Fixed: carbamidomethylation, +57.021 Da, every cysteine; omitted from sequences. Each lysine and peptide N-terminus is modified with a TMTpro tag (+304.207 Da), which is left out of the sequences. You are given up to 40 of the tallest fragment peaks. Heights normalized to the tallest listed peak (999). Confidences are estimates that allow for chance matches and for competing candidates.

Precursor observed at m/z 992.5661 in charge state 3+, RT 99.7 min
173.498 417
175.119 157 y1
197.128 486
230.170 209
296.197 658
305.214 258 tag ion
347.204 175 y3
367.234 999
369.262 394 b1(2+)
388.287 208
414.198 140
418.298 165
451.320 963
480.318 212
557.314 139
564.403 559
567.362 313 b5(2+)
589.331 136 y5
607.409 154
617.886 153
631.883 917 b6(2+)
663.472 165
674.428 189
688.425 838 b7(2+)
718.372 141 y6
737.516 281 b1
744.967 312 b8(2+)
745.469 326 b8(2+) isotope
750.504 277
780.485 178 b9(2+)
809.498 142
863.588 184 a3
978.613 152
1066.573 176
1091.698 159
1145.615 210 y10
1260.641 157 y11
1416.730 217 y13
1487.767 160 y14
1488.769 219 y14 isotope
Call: KPGLEELLAGVDSNLLELEATR (almost certain, 99%)
Molecular formula: C119[13C]14H225N29[15N]4O42
Monoisotopic mass: 2974.6836 Da
Error: -2.4 ppm
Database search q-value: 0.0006
From protein: E3 ubiquitin-protein ligase TRIM56 (Trim56, A6J044)
Protein's organism: Rattus norvegicus
Order taken from the database: P2-E5, G10-V11, S13-L16, L18-E19, A20-T21

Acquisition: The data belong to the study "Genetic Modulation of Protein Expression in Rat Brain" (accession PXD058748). Sampled organism(s): Rattus norvegicus. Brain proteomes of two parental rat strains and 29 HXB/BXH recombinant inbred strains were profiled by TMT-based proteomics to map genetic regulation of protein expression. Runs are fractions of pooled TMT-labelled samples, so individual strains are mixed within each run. Conditions of this sample: material: whole brain. Protein cleavage by trypsin. Fragmentation was carried out by HCD, with Orbitrap Fusion as the instrument.